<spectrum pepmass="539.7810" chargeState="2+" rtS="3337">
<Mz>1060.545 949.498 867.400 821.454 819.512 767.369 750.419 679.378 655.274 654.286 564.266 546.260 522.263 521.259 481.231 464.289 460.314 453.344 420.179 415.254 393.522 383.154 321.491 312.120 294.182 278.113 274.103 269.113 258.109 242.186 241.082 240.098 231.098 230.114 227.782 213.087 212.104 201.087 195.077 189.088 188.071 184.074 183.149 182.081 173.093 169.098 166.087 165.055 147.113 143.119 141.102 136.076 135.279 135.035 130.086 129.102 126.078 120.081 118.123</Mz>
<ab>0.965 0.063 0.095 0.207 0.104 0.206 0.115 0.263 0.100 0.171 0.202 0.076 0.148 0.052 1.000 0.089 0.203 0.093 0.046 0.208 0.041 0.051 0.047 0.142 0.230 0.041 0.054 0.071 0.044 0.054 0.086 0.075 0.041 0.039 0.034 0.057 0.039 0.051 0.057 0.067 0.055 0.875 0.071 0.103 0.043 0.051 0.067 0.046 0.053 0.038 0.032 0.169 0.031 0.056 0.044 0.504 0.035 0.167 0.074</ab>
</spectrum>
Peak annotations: 166.087 -> y1 +F; 294.182 -> y2 +K; 464.289 -> y4 +GL; 679.378 -> y6 +SQ; 750.419 -> y7 +A; 821.454 -> y8 +A; 258.109 -> b2 +QE; 240.098 -> b2-H2O; 241.082 -> b2-NH3; 312.120 -> b3-NH3; 383.154 -> b4-NH3; 654.286 -> b7-H2O; 655.274 -> b7-NH3; 767.369 -> b8-H2O; 230.114 -> a2; 120.081 -> imm. F
Rank 1: QEAASQGLKF
Confidence in the match: 0.99
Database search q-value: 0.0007
Protein's organism: Homo sapiens
Neutral mass: 1077.547 Da
Residues whose order the peaks leave open: Q1-E2, S5-Q6, G7-L8

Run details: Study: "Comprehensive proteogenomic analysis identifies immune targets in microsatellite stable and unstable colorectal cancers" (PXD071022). The sample derives from Homo sapiens. Conditions of this sample: material: primary tumor tissue (sigmoid colon); clinical group: colon adenocarcinoma; extract: HLA class I peptides (W6/32 immunoprecipitation). The peptides were measured without protease digestion. What were the spectra measured on? Orbitrap Ascend.